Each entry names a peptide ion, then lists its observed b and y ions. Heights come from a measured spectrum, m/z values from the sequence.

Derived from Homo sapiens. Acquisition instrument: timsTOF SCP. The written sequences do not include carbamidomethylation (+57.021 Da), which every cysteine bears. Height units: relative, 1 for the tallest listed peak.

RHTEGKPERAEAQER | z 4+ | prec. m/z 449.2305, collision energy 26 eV
m/z:294.1673; ab:0.48; assignment:b2
m/z:355.1906; ab:0.52; assignment:b6 2+
m/z:395.2150; ab:0.24; assignment:b3
m/z:430.2227; ab:0.49; assignment:y7 2+
m/z:494.7440; ab:0.46; assignment:y8 2+
m/z:503.2572; ab:0.62; assignment:y4
m/z:524.2576; ab:0.39; assignment:b4
m/z:543.2703; ab:1.00; assignment:y9 2+
m/z:581.2791; ab:0.44; assignment:b5
m/z:607.3178; ab:0.54; assignment:y10 2+
m/z:632.2998; ab:0.14; assignment:y5
m/z:635.8286; ab:0.61; assignment:y11 2+
m/z:681.8473; ab:0.30; assignment:b12 2+
m/z:700.3499; ab:0.36; assignment:y12 2+
m/z:709.3740; ab:0.47; assignment:b6
m/z:750.8737; ab:0.54; assignment:y13 2+

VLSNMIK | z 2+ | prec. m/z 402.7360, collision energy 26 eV
m/z:260.1969; ab:0.41; assignment:y2
m/z:391.2374; ab:0.39; assignment:y3
m/z:414.2347; ab:0.27; assignment:b4
m/z:505.2803; ab:0.25; assignment:y4
m/z:545.2752; ab:0.36; assignment:b5
m/z:592.3123; ab:1.00; assignment:y5
m/z:705.3964; ab:0.44; assignment:y6

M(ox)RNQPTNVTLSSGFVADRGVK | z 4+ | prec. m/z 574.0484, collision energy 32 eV
m/z:304.1438; ab:0.26; assignment:b2
m/z:322.1527; ab:0.40; assignment:b5 2+
m/z:323.1876; ab:0.26; assignment:y6 2+
m/z:372.6765; ab:0.17; assignment:b6 2+
m/z:372.7218; ab:0.47; assignment:y7 2+
m/z:418.1867; ab:0.14; assignment:b3
m/z:429.6980; ab:0.29; assignment:b7 2+
m/z:446.2560; ab:0.23; assignment:y8 2+
m/z:459.3038; ab:0.29; assignment:y4
m/z:474.7667; ab:0.75; assignment:y9 2+
m/z:479.2322; ab:0.32; assignment:b8 2+
m/z:518.2827; ab:0.27; assignment:y10 2+
m/z:529.7560; ab:0.24; assignment:b9 2+
m/z:546.2453; ab:1.00; assignment:b4
m/z:561.7988; ab:0.82; assignment:y11 2+
m/z:574.3307; ab:0.51; assignment:y5
m/z:618.3408; ab:0.31; assignment:y12 2+
m/z:645.3679; ab:0.34; assignment:y6
m/z:668.8646; ab:0.41; assignment:y13 2+
m/z:718.3988; ab:0.42; assignment:y14 2+
m/z:744.3458; ab:0.16; assignment:b6
m/z:744.4363; ab:0.71; assignment:y7
m/z:775.4203; ab:0.22; assignment:y15 2+
m/z:825.9441; ab:0.42; assignment:y16 2+
m/z:858.3887; ab:0.18; assignment:b7
m/z:860.4278; ab:0.18; assignment:b16 2+
m/z:874.4705; ab:0.24; assignment:y17 2+
m/z:891.5047; ab:0.04; assignment:y8
m/z:948.5261; ab:0.19; assignment:y9
m/z:957.4571; ab:0.20; assignment:b8
m/z:1035.5582; ab:0.18; assignment:y10
m/z:1122.5902; ab:0.19; assignment:y11
m/z:1235.6743; ab:0.09; assignment:y12

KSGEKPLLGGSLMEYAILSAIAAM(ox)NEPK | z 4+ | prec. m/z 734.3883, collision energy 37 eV
m/z:244.1656; ab:0.70; assignment:y2
m/z:373.2082; ab:0.65; assignment:y3
m/z:634.2865; ab:0.45; assignment:y5
m/z:705.3236; ab:0.71; assignment:y6
m/z:714.3818; ab:1.00; assignment:b14 2+
m/z:776.3607; ab:0.85; assignment:y7
m/z:795.9135; ab:0.80; assignment:b15 2+
m/z:831.4320; ab:0.72; assignment:b16 2+
m/z:889.4448; ab:0.27; assignment:y8
m/z:1160.5980; ab:0.27; assignment:y11

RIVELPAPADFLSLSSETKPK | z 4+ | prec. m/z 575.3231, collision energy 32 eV
m/z:244.1656; ab:0.35; assignment:y2
m/z:369.2609; ab:0.23; assignment:b3
m/z:372.2605; ab:0.28; assignment:y3
m/z:388.7111; ab:0.25; assignment:y7 2+
m/z:390.2423; ab:0.32; assignment:b7 2+
m/z:445.2531; ab:0.32; assignment:y8 2+
m/z:473.3082; ab:0.17; assignment:y4
m/z:488.7691; ab:0.46; assignment:y9 2+
m/z:498.3035; ab:0.95; assignment:b4
m/z:545.3112; ab:0.34; assignment:y10 2+
m/z:602.3508; ab:0.22; assignment:y5
m/z:611.3875; ab:1.00; assignment:b5
m/z:689.3828; ab:0.42; assignment:y6
m/z:708.4403; ab:0.28; assignment:b6
m/z:760.4037; ab:0.33; assignment:y14 2+
m/z:776.4149; ab:0.37; assignment:y7
m/z:779.4774; ab:0.58; assignment:b7
m/z:889.4989; ab:0.15; assignment:y8
m/z:976.5309; ab:0.46; assignment:y9
m/z:1062.5942; ab:0.14; assignment:b10
m/z:1071.5883; ab:0.14; assignment:y20 2+
m/z:1089.6150; ab:0.23; assignment:y10